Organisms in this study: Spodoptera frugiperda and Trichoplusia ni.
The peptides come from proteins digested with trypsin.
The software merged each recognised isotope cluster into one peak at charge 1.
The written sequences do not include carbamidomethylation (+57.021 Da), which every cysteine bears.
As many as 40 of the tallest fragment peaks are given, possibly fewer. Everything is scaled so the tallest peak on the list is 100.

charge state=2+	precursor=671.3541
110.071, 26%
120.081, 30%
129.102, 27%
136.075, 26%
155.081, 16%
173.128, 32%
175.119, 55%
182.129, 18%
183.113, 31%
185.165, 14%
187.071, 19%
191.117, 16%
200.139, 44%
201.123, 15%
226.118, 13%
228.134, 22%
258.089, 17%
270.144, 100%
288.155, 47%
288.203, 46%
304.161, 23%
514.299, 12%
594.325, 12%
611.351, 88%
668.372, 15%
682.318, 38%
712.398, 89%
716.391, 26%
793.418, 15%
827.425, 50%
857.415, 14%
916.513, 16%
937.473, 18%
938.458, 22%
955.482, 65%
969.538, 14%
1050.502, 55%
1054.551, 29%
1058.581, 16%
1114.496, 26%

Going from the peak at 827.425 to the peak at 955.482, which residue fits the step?
A residue mass of 128.059, that of glutamine (Q), matches the observed gap of 128.057.

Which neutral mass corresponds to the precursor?
1340.694 Da; that is (m/z − 1.00728) times 2.

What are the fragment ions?
175.119 y1 +R
288.203 y2 +L
514.299 y4 +PE
611.351 y5 +P
712.398 y6 +T
827.425 y7 +D
955.482 y8 +Q
1054.551 y9 +V
288.155 b3 +SSI
594.325 y5-NH3
937.473 y8-H2O
938.458 y8-NH3
270.144 b3-H2O
173.128 SI-CO internal
183.113 SI-H2O internal
200.139 VQ-CO internal
201.123 SI internal
228.134 VQ internal

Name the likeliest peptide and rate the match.
SSIVQDTPPELR
Chance of being right: 98%

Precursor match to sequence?
m/z (calc) = 671.3541; error = 0.0 ppm.